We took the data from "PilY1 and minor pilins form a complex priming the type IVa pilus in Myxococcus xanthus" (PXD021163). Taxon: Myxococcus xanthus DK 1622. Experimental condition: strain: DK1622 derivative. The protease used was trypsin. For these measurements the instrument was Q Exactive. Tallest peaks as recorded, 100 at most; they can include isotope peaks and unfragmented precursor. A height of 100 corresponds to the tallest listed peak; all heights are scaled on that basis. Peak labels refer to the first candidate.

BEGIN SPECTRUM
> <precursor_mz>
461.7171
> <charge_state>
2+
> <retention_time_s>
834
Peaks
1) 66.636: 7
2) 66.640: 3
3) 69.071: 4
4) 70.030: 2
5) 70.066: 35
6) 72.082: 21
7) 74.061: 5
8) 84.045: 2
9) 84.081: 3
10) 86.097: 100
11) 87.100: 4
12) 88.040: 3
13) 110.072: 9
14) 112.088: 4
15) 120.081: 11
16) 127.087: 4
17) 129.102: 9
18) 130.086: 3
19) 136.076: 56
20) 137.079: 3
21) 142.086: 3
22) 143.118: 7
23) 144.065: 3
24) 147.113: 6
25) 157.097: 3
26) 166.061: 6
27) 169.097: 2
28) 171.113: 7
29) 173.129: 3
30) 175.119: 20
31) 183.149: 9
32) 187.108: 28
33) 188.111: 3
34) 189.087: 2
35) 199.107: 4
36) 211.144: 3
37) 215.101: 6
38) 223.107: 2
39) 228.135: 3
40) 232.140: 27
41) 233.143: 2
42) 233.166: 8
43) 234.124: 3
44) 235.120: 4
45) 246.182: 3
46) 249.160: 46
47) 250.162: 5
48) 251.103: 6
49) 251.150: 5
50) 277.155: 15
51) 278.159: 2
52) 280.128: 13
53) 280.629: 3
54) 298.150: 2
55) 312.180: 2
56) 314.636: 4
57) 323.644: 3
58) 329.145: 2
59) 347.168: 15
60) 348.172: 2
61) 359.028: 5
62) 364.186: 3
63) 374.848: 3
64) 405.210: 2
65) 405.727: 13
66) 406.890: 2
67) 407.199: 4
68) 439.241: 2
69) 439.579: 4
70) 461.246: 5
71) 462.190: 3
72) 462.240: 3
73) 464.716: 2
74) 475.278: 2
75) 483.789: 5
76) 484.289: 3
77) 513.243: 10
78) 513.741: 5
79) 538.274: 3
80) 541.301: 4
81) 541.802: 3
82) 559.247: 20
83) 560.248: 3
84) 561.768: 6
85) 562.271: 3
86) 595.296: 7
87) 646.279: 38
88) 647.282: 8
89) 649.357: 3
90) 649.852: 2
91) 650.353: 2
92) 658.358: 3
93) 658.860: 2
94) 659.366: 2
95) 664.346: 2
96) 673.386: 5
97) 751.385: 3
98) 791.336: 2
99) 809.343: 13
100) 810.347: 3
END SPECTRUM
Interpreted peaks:
y1 +R	175.12
y2 +G	232.14
y3 +D	347.17
y5 +PD	559.25
y5++	280.13
y6 +S	646.28
y6++	323.64
y7 +Y	809.34
b2 +IY	277.16
b3 +S	364.19
y6-H2O++	314.64
y7-H2O	791.34
a2	249.16
YS-CO internal	223.11
YS internal	251.10
imm(P)	70.07
imm(L/I)	86.10
imm(D)	88.04
imm(R-NH3)	112.09
imm(Y)	136.08
imm(L/I) isotope	87.10
imm(Y) isotope	137.08
y2 isotope	233.14
a2 isotope	250.16
b2 isotope	278.16
y5++ isotope	280.63
y3 isotope	348.17
y5 isotope	560.25
y6 isotope	647.28
y7 isotope	810.35
Shortlist:
1. IYSPDDGR (secure)
Calculated mass: 921.4192 Da | Share of listed intensity explained: 58% | Cleavages seen: 6 of 7 | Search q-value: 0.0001 | Organism: Myxococcus xanthus | Precursor neutral mass: 921.420 Da | Residues the ladder does not order: P4-D5